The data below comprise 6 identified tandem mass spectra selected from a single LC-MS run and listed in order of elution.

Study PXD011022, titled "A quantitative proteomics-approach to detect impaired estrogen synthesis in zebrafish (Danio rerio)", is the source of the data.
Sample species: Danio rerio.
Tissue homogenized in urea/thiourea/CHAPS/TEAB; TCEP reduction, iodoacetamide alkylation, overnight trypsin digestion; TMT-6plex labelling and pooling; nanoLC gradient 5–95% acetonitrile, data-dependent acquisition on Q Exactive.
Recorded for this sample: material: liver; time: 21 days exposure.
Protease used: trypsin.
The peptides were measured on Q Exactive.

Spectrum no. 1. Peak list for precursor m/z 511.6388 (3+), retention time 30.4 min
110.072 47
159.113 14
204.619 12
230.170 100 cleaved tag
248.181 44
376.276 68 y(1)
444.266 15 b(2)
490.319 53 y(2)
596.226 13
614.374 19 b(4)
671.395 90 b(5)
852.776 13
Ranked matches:
1. [TMT6plex]-VDLGGVSSVNK[TMT6plex] (confidence 99%)

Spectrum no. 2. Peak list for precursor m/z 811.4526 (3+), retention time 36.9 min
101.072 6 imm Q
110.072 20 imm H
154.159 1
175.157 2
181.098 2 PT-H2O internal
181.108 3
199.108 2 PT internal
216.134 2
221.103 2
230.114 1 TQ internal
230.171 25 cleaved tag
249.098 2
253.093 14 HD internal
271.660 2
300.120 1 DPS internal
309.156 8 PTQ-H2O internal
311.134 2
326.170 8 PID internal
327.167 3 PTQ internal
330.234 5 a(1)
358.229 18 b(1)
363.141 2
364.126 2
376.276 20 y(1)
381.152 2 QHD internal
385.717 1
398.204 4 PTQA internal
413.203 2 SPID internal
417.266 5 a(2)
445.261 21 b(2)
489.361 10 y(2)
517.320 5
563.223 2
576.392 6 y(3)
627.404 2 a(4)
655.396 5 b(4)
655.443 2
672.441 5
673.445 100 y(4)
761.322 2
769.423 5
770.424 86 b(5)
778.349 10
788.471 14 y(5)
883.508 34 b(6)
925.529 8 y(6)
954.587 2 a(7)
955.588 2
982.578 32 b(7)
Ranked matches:
1. [TMT6plex]-QSPIDIVPTQAQHDPSLK[TMT6plex] (confidence 99%)

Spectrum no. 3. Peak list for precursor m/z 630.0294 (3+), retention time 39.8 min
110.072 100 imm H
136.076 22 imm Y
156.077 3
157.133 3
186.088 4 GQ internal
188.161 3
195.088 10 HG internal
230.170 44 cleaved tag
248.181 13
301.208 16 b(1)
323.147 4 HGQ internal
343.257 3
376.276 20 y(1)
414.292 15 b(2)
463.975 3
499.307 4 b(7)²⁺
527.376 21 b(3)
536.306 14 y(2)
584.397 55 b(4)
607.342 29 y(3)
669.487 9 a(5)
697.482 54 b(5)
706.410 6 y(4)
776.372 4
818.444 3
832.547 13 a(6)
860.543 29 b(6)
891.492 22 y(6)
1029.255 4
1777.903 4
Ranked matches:
1. [TMT6plex]-ALIGLYHGQVAC[Carbamidomethyl]K[TMT6plex] (confidence 99%)

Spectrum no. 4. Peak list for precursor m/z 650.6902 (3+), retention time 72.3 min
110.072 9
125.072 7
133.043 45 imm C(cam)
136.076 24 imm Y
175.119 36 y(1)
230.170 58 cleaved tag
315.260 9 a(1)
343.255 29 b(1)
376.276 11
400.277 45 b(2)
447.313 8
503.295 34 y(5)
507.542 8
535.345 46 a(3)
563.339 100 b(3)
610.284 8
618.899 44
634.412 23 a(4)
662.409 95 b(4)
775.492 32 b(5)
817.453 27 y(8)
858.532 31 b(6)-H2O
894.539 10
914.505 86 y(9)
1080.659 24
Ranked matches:
1. [TMT6plex]-LGYVLTC[Carbamidomethyl]PSNLGTGLR (confidence 99%)

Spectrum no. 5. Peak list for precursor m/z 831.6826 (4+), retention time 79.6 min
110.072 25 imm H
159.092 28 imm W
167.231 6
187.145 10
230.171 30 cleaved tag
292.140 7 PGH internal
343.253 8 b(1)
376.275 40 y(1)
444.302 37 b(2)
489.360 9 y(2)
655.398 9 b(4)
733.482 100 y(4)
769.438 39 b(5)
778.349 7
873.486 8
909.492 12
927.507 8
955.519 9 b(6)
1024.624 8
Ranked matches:
1. [TMT6plex]-LTPNNWTLDQC[Carbamidomethyl]IQTGVDNPGHPFIK[TMT6plex] (confidence 90%)

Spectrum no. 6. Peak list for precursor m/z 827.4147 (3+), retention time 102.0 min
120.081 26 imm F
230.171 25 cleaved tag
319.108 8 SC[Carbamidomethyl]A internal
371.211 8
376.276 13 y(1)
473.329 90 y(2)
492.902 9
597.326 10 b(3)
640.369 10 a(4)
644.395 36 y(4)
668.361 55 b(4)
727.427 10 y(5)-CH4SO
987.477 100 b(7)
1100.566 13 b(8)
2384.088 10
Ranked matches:
1. [TMT6plex]-YFGAFGDLSC[Carbamidomethyl]ASAIM[Oxidation]GNPK[TMT6plex] (confidence 90%)